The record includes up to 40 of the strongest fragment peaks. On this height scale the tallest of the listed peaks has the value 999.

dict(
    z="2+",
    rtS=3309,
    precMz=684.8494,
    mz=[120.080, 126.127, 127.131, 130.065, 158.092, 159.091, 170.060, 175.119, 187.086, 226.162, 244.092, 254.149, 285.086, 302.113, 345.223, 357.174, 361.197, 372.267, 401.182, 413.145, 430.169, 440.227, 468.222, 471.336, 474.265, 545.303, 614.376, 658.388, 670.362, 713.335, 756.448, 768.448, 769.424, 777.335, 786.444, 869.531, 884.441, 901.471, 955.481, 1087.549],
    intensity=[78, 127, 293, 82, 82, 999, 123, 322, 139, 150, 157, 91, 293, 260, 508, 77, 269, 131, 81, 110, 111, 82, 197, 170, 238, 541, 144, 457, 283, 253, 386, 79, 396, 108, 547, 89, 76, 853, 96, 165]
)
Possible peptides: {"[Gln->pyro-Glu]-QAVWDQLAEGIR": "confident"}
Chemical formula: C61H93N17O19
Error: +0.6 ppm
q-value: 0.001
Organism: Actinosynnema pretiosum
Residues the ladder does not order: Q1-V3, G10-I11
Ion assignments: 158.092: y1-NH3 | 159.091: immonium W | 175.119: y1 | 244.092: internal-DQ | 254.149: a3 | 302.113: internal-WD | 345.223: y3 | 357.174: internal-DQL | 401.182: internal-VWD | 430.169: internal-WDQ | 440.227: a4 | 468.222: b4 | 474.265: y4 | 545.303: y5 | 658.388: y6 | 769.424: y7-NH3 | 786.444: y7 | 884.441: y8-NH3 | 901.471: y8 | 1087.549: y9

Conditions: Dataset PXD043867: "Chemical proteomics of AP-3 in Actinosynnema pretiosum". Species sampled: Actinosynnema pretiosum. Sample details: strain: ATCC 31280; material: mycelium cell lysate; genotype: wild type; extract: photoaffinity probe pull-down, streptavidin enrichment; tmt mix: dead-YNE control probe (126) and QG-YNE AP-3 probe (127). Enzymatic digestion was performed using trypsin. Data were collected with HCD fragmentation on Orbitrap Fusion Lumos.